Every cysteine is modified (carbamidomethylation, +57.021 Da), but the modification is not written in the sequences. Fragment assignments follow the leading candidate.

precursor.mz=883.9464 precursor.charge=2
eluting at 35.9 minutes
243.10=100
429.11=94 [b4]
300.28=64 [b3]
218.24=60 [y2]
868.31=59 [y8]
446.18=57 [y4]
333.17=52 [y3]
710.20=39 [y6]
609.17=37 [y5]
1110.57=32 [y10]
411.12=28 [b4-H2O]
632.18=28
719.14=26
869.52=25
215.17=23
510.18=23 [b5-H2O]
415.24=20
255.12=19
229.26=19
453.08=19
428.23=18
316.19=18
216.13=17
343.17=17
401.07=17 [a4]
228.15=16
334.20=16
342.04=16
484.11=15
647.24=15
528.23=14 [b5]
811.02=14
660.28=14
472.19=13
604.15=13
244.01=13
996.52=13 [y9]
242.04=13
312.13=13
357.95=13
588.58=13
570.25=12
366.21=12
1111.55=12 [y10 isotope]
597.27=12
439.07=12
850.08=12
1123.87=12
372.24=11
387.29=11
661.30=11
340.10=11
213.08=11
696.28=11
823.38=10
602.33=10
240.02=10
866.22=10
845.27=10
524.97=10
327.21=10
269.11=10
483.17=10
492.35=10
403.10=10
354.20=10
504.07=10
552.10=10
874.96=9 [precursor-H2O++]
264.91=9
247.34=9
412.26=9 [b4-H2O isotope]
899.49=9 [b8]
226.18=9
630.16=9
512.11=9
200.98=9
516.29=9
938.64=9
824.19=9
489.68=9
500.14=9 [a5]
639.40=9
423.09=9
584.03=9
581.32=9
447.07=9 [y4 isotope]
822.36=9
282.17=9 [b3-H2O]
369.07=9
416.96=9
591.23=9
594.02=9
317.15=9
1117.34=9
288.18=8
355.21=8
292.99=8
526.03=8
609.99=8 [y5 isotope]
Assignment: SVIEVENQGTTYIDAK
Probability correct: 0.99
Lower-ranked matches: none in contention
Formula: C76H123N19O29
Monoisotopic mass: 1765.8734 Da
Precursor error: +2.7 ppm
Explained intensity: 39%
Backbone bonds with an ion: 11 of 15
From protein: Toxin YwqJ (ywqJ, P96722)
Precursor neutral mass: 1765.878 Da
Stretches of unproven order: S1-I3, G9-T10, A15-K16

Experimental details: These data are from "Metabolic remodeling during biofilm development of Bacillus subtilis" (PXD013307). Source organism: Bacillus subtilis subsp. subtilis NCIB 3610 = ATCC 6051 = DSM 10. The sample: strain: NCIB 3610; material: pellicle biofilm cells; time: 28 h. Peptides were produced with trypsin as the protease. The method of fragmentation was HCD. Fragments were measured at unit resolution, so match them within 0.5 m/z.